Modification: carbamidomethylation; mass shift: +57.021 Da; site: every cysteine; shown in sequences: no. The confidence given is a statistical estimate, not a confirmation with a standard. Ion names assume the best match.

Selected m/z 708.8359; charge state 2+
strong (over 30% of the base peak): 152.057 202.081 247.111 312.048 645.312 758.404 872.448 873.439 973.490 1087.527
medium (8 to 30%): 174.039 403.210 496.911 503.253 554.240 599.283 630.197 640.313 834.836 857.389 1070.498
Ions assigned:
  645.312 y5
  1087.527 y9
  872.448 y7
  973.490 y8
  247.111 y2
  758.404 y6
  202.081 b2
  403.210 y3
  1070.498 y9-NH3
  599.283 y10-H2O++
Candidate: SNQNTNINQRPM (0.99)
Elemental formula: C55H93N21O21S
Calculated monoisotopic mass: 1415.6576 Da
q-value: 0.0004

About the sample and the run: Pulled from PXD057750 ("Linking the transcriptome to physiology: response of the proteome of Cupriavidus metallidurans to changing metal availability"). The sample originates from Cupriavidus metallidurans CH34. Sample details: medium: Tris-buffered mineral salt medium with sodium gluconate. Digestion enzyme: trypsin. Data were collected with HCD fragmentation on Orbitrap Exploris 480.